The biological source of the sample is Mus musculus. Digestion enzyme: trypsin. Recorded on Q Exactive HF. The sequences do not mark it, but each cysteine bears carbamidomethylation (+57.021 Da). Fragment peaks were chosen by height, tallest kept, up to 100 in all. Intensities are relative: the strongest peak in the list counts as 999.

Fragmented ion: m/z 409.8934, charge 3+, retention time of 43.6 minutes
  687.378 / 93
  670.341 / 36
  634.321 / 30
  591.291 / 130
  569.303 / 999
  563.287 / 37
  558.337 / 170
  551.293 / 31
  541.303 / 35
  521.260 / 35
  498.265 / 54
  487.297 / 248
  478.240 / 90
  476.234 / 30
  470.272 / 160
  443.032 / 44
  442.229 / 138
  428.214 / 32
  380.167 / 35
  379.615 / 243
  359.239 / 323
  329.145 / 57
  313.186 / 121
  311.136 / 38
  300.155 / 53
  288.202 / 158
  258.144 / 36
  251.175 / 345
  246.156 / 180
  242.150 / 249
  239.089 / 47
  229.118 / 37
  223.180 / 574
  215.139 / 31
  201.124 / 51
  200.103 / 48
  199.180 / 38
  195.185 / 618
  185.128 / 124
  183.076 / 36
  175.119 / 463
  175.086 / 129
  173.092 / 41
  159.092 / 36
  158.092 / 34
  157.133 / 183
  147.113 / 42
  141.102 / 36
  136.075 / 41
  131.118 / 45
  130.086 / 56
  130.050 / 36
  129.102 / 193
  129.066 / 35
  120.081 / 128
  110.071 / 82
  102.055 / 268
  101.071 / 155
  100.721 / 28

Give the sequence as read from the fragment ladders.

Since the precursor at m/z 409.8934 has charge 3+, its neutral mass is 1226.658 Da.

y ions: C-terminus first, starting mass water plus a proton (19.018):
y1 175.119: +156.101 = R
y2 246.156: +71.037 = A
y3 359.239: +113.083 = L/I
y4 487.297: +128.058 = Q
y5 558.337: +71.040 = A
y6 687.378: +129.041 = E
Going from the last y ion to the whole peptide (MH+): 540.29 = unidentified residues

From a start of one proton (1.007), the b ions read from the N-terminal end:
b2 242.150: +241.143 = a gap that could be L/I + Q
b3 313.186: +71.036 = A
b4 442.229: +129.043 = E
b5 541.303: +99.074 = V
b6 670.341: +129.038 = E

Result: <241.143>AEVEAQLAR, incomplete where a mass is shown. L is written for L/I.

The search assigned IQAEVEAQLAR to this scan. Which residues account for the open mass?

241.143 Da is IQ, whose residues add up to 241.143.
Peptide mass: 1226.662 Da (calculated).

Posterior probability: 0.99
Assignments: y1 at 175.12, y2 at 246.16, y3 at 359.24, y4 at 487.30, y5 at 558.34, y6 at 687.38, b2 at 242.15, b3 at 313.19, b4 at 442.23, b5 at 541.30, b6 at 670.34, y1-NH3 at 158.09, y4-NH3 at 470.27, internal AEV at 300.16, internal QAE-H2O at 311.14, internal QAE at 329.15, internal QAEV at 428.21, imm. Q at 101.07, imm. E at 102.06